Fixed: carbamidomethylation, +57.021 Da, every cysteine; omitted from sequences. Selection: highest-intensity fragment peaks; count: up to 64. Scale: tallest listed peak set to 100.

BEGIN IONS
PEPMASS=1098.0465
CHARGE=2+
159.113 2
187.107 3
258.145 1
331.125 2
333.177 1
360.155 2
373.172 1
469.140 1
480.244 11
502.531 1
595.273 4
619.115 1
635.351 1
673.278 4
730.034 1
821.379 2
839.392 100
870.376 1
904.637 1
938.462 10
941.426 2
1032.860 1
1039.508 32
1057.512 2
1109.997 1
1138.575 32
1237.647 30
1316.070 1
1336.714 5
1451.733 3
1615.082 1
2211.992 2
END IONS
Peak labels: y9 = 1138.58, y10 = 1237.65, b5 = 595.27, b9 = 1057.51, b7-NH3 = 870.38
Interpretation: (-17.03)-QQQNLYEAVRSDRNLYSK
Conf.: about even, 60%
Neutral mass: 2194.078 Da

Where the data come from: Source species: Mus musculus. The sample: material: RNA pull-down eluate from differentiated neuronal cell lysate; extract: desthiobiotinylated RNA affinity purification. Proteolytic enzyme: trypsin. The mass spectrometer was Q Exactive HF. Fragment peaks have been charge-reduced to 1+ wherever their charge could be determined.